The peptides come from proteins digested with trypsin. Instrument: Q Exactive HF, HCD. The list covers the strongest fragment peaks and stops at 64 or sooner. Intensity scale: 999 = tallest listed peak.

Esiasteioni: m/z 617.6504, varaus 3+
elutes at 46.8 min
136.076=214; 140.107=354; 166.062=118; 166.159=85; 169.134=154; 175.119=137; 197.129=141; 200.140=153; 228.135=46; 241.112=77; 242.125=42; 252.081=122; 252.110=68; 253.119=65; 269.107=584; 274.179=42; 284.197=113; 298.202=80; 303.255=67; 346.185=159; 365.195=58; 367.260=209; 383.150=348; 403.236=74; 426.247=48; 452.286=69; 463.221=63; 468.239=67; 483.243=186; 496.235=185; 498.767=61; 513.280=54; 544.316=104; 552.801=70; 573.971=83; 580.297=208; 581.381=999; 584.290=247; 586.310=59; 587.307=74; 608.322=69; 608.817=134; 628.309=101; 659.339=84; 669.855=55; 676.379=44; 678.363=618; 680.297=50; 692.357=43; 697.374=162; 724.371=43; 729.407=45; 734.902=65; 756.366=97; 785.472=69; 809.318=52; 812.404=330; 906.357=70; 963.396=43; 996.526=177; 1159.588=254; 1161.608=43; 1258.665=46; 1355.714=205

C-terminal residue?
It is arginine (R).

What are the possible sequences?
MHNIPVYK(prop)DITHGNR (confidence 90%)

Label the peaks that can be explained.
y11++ at 678.363 | b2 at 269.107 | b3 at 383.150 | y7 at 812.404 | y9 at 1159.588 | y5 at 584.290 | Y immonium at 136.076 | y9++ at 580.297 | y11 at 1355.714 | y4 at 483.243 | b4 at 496.235 | y8 at 996.526 | y6 at 697.374 | y3 at 346.185 | internal-PV-CO at 169.134 | internal-NI-CO at 200.140 | internal-PV at 197.129 | y1 at 175.119 | internal-PVYK(prop) at 544.316 | internal-PVYK(prop)D at 659.339 | y14+++ at 573.971 | a2 at 241.112 | internal-HN at 252.110 | a4 at 468.239 | y12++ at 734.902 | internal-YK(prop)D at 463.221 | y8++ at 498.767 | internal-HNI at 365.195 | y10 at 1258.665 | internal-NI at 228.135 | b6 at 692.357 | y4++ at 242.125